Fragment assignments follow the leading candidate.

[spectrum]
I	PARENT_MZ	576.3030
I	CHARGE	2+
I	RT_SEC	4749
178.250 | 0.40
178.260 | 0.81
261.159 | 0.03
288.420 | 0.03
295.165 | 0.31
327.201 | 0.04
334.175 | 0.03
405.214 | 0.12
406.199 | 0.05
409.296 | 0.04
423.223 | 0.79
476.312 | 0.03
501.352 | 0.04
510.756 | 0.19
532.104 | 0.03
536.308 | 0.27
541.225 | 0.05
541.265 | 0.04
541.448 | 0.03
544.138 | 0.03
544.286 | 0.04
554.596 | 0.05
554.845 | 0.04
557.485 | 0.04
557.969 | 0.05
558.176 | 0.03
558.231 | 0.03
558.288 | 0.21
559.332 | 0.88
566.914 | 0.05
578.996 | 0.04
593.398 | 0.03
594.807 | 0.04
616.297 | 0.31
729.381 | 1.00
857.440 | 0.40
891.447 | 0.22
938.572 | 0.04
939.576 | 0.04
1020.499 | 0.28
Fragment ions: y2 (295.165); y3 (423.223); y4 (536.308); y7 (891.447); b2 (261.159); b5 (616.297); b6 (729.381); b7 (857.440); b8 (1020.499); y3-H2O (405.214); y3-NH3 (406.199)
Likeliest peptide: FIPEEIQYL (99%)
Modified residues: none; Explained intensity: 52%; Bonds covered: 5 of 8; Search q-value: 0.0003; Order taken from the database: F1-I2, P3-E5

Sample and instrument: Sample source (organism): Homo sapiens. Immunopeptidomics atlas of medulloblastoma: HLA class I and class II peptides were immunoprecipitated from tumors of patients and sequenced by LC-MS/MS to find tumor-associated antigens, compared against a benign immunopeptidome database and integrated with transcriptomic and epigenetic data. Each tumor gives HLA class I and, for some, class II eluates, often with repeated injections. Experimental condition: material: brain tumor tissue; clinical group: medulloblastoma; extract: HLA class I immunoprecipitation (W6/32). Sample preparation did not include digestion with a protease. MS/MS on Orbitrap Fusion Lumos, fragmentation by CID.